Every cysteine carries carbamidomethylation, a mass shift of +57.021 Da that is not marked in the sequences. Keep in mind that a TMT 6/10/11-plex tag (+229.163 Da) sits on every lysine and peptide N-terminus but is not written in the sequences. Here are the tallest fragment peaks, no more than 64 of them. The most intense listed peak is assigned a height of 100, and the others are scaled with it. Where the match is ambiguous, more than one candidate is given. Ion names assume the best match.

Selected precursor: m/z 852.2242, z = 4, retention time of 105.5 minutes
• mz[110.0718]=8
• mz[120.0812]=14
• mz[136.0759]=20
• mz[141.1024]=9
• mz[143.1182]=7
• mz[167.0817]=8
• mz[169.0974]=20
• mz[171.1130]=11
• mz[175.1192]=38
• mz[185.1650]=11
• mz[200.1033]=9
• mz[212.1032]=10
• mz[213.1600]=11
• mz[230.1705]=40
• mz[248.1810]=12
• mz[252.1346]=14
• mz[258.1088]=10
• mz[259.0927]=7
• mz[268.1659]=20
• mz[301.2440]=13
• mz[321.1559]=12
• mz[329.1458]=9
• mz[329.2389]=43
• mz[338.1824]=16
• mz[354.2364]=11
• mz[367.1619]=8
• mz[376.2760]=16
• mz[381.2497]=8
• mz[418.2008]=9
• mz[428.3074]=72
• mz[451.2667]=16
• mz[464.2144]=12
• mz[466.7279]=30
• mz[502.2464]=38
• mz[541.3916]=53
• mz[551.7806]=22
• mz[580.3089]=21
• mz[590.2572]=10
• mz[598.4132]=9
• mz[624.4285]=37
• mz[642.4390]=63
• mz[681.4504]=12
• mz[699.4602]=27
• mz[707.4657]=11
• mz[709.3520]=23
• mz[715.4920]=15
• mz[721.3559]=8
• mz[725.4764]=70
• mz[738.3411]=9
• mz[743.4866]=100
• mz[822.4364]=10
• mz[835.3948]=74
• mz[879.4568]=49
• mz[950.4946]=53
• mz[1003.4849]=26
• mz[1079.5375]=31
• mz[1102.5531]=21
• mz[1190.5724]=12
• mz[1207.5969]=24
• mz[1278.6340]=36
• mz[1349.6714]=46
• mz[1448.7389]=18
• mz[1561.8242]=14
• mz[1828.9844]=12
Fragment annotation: 175.1192 y_1; 338.1824 y_2; 451.2667 y_3; 580.3089 y_4; 709.3520 y_5; 822.4364 y_6; 879.4568 y_7; 950.4946 y_8; 1079.5375 y_9; 1207.5969 y_10; 1278.6340 y_11; 1349.6714 y_12; 1448.7389 y_13; 1561.8242 y_14; 1828.9844 y_17; 329.2389 b_1; 428.3074 b_2; 541.3916 b_3; 642.4390 b_4; 743.4866 b_5; 321.1559 y_2-NH3; 1190.5724 y_10-NH3; 624.4285 b_4-H2O; 725.4764 b_5-H2O; 301.2440 a_1; 715.4920 a_5; 141.1024 int PA-CO; 143.1182 int AV-CO; 169.0974 int PA; 171.1130 int AV; 185.1650 int VI-CO; 200.1033 int AQ; 212.1032 int NP; 213.1600 int VI; 252.1346 int PPG; 258.1088 int QE; 259.0927 int EE; 268.1659 int PAV; 329.1458 int AQE; 367.1619 int PGPD; 381.2497 int PAVL; 464.2144 int PPGPD; 136.0759 immonium Y; 230.1705 whole tag
Peptide: VVITTPPGPDGSLNPAVLVAAQEAGIEEIYR
Estimated confidence: high
Calculated monoisotopic mass: 3404.8394 Da; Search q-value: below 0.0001; Protein: Histidinol dehydrogenase (hisD, Q5MZ26); Position in protein: 157-187; Taxon: Synechococcus sp.; Precursor neutral mass: 3404.868 Da; Residues the ladder does not order: P6-N14, P15-V17

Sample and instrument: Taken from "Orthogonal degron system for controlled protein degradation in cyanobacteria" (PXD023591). Sampled organism(s): Synechococcus elongatus PCC 7942 = FACHB-805. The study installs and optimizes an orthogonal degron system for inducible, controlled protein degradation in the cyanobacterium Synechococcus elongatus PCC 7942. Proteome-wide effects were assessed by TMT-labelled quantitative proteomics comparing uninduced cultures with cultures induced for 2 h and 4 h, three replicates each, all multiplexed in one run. Sample conditions: strain: PCC 7942; method: TMT labelling, nanoLC-MS/MS Q Exactive HF-X, HCD DDA; mixed conditions: uninduced, 2 h induced, 4 h induced degron system (3 replicates each). Proteins were digested with trypsin.